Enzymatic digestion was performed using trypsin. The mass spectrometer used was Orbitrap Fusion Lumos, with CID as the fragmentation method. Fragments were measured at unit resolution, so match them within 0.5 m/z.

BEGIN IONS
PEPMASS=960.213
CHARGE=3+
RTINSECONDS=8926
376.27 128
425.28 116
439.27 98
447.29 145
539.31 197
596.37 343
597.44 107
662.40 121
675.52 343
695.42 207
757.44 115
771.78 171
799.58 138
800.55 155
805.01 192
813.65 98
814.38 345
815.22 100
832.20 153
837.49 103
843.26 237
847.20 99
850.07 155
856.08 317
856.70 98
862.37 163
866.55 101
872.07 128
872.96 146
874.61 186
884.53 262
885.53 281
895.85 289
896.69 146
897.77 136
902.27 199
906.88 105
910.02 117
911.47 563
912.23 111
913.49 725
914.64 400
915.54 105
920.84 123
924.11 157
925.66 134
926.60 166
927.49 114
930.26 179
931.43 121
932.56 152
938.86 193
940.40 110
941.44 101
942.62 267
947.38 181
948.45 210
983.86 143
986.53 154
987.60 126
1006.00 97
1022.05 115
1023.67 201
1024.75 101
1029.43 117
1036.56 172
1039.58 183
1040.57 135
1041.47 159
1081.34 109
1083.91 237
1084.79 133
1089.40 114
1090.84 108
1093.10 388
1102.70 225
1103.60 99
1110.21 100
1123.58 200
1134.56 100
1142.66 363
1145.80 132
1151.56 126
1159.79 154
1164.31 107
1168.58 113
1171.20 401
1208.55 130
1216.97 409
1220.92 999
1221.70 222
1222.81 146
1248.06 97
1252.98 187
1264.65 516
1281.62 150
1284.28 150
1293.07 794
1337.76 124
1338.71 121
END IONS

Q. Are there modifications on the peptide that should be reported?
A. Yes. What should be reported: a TMT 6/10/11-plex tag on the N-terminus and a TMT 6/10/11-plex tag on K23.

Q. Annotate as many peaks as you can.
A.
* 376.27 = y1 +K(tmt)
* 447.29 = y2 +A
* 675.52 = y4 +LD
* 926.60 = y7 +GGH
* 1168.58 = y9 +QN
* 1281.62 = y10 +I
* 771.78 = y12++ +FI
* 983.86 = y16++
* 1083.91 = y18++ +SL
* 800.55 = b6
* 913.49 = b7 +L
* 1123.58 = b9 +PL
* 1337.76 = b11 +VD
* 799.58 = b13++ +FI
* 856.08 = b14++ +I
* 1102.70 = b19++
* 1216.97 = b21++ +LD
* 695.42 = b5-H2O
* 914.64 = b7 13C
* 927.49 = y7 13C
* 1338.71 = b11 13C

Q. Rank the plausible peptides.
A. (tmt)-VANQASLPLVDFIIQNGGHLDAK(tmt)
P(correct): 0.99
Lower-ranked matches: none close

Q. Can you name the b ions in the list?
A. b6, b7, b9, b11, b13, b14, b19 and b21.